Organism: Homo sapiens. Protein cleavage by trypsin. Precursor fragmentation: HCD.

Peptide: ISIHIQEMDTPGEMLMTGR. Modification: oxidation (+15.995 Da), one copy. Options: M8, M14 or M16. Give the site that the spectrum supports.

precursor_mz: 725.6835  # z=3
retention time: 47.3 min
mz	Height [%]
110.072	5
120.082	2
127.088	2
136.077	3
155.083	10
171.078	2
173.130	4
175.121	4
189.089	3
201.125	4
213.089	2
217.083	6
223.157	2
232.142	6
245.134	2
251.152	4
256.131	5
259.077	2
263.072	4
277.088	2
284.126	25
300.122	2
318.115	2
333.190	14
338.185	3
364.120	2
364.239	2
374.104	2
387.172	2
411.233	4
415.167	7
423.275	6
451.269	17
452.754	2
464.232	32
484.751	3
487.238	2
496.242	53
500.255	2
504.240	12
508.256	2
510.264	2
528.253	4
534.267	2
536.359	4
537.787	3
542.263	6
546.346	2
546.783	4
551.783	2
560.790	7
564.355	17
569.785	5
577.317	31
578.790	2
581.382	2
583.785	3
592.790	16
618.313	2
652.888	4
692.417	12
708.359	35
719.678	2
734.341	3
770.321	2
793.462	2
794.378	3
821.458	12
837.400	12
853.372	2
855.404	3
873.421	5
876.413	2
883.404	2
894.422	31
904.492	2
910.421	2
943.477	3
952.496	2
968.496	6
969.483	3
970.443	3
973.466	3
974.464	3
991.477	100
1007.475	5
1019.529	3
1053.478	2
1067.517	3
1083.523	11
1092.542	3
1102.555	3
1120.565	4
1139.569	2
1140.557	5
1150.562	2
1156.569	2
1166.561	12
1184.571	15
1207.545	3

It is M8, and not M14, that fits y9++ at 496.242, y6+ at 708.359 and y9+ at 991.477. y9++ at 496.242, y6+ at 708.359 and y9+ at 991.477 will fit M8 but will not fit M16. The modification is on M8: ISIHIQEM[+15.9949]DTPGEMLMTGR.

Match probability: 0.99
Ion assignments: 110.072 is imm. H, 127.088 is internal PG-CO, 155.083 is internal PG, 173.130 is a2+, 175.121 is y1+, 189.089 is internal DT-CO, 201.125 is b2+, 217.083 is internal DT, 223.157 is internal IH-CO, 232.142 is y2+, 245.134 is internal ML, 251.152 is internal IH, 256.131 is internal TPG, 259.077 is internal EM[+15.9949]-H2O, 263.072 is internal M[+15.9949]D, 277.088 is internal EM[+15.9949], 284.126 is internal PGE, 318.115 is internal GEM, 333.190 is y3+, 338.185 is internal SIH, 364.120 is internal M[+15.9949]DT, 364.239 is internal IHI, 411.233 is b7++, 415.167 is internal PGEM, 423.275 is a4+, 451.269 is b4+, 464.232 is y4+, 484.751 is b8++, 487.238 is y9-H2O++, 496.242 is y9++, 508.256 is internal HIQE, 528.253 is internal PGEML, 536.359 is a5+, 542.263 is b9++, 546.346 is b5-H2O+, 564.355 is b5+, 577.317 is y5+, 583.785 is b10-H2O++, 592.790 is b10++, 692.417 is b6+, 708.359 is y6+, 719.678 is prec-H2O+++, 793.462 is a7+, 821.458 is b7+, 837.400 is y7+, 876.413 is y8-H2O+, 894.422 is y8+, 904.492 is b8-CH4SO+, 968.496 is b8+, 973.466 is y9-H2O+, 974.464 is y9-H2O+ iso1, 991.477 is y9+, 1019.529 is b9-CH4SO+, 1083.523 is b9+, 1120.565 is b10-CH4SO+, 1156.569 is a10+, 1166.561 is b10-H2O+, 1184.571 is b10+, 1207.545 is y11+